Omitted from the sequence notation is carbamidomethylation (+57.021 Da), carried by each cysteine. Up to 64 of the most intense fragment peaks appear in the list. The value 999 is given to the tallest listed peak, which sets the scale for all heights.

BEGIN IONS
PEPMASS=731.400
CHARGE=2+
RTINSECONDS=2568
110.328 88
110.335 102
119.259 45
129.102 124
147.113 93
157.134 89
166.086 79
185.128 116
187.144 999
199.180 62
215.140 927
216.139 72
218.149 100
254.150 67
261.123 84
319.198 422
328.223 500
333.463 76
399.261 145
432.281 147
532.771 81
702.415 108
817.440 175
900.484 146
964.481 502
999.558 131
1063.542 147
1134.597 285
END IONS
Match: TLLAVM(ox)DGNVITAK
Estimated probability: 0.99
Formula: C63H112N16O21S; Source protein: Ketimine reductase mu-crystallin (CRYM, Q14894); Residues: 105-118; Measured neutral mass: 1460.785 Da; Residues the ladder does not order: T1-L2, G8-V10
Assignments:
187.14  a2
215.14  b2
964.48  y9
328.22  b3
319.20  y3
1134.60  y11
817.44  y8
432.28  y4
1063.54  y10
900.48  y9-CH4SO
399.26  b4
129.10  y1-H2O
185.13  internal LA
702.42  y7
218.15  y2
147.11  y1
157.13  internal LA-CO

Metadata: The sample was prepared from Homo sapiens. Fragmentation: HCD.